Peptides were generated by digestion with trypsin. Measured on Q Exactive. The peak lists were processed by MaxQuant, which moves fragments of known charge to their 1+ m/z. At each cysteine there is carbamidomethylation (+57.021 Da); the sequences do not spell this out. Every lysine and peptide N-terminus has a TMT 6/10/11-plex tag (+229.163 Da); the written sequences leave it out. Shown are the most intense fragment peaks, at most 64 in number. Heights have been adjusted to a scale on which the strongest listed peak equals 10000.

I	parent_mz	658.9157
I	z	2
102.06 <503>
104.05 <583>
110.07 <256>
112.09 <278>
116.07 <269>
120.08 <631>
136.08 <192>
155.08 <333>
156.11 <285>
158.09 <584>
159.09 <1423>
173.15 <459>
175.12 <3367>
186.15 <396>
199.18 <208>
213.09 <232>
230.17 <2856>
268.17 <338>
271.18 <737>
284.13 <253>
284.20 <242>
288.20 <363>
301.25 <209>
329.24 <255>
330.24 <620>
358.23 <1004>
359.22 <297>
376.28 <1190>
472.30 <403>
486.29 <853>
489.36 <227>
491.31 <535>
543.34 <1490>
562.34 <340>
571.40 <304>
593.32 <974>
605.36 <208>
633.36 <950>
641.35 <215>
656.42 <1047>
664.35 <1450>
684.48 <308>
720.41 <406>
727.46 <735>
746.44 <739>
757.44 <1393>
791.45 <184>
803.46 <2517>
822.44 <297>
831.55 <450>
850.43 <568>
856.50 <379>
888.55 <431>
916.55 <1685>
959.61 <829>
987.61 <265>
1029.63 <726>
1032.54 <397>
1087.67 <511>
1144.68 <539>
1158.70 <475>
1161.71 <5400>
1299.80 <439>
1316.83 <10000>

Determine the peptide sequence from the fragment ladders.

In neutral form, the 2+ precursor at m/z 658.9157 has a mass of 1315.817 Da.

y series, C-terminal residue first, counted from water plus a proton (19.018):
y1 175.12: +156.10 = R
y2 288.20: +113.08 = L/I
y? 571.40: +283.20 = unidentified residues
y? 684.48: +113.08 = L/I
y? 831.55: +147.07 = F
y? 959.61: +128.06 = Q
Subtracting the last y ion from MH+: 357.21 = Q with the terminal +229.16

b-ion ladder, read starting at the N-terminus, from a single proton (1.007):
b1 358.23: +357.22 = Q with the terminal +229.16
b2 486.29: +128.06 = Q
b3 633.36: +147.07 = F
b4 746.44: +113.08 = L/I
b5 803.46: +57.02 = G
b6 916.55: +113.09 = L/I
b7 1029.63: +113.08 = L/I
Remainder from the last b ion to MH+ minus water: 269.18 = a mass that would fit L/I + R

The spectrum is assigned to QQFLGLILR, calculated mass 1315.818 Da. The ladders do not distinguish L from I.

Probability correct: 0.99
Peaks accounted for: 1316.83: p | 175.12: y(1) | 230.17: whole tag | 803.46: b(5) | 916.55: b(6) | 358.23: b(1) | 633.36: b(3) | 486.29: b(2) | 959.61: y(8) | 746.44: b(4) | 271.18: y(2)-NH3 | 1029.63: b(7) | 120.08: Imm-F | 330.24: a(1) | 158.09: y(1)-NH3 | 831.55: y(7) | 888.55: a(6) | 288.20: y(2) | 684.48: y(6) | 571.40: y(5) | 112.09: Imm-R-NH3 | 284.20: LGL internal | 605.36: a(3)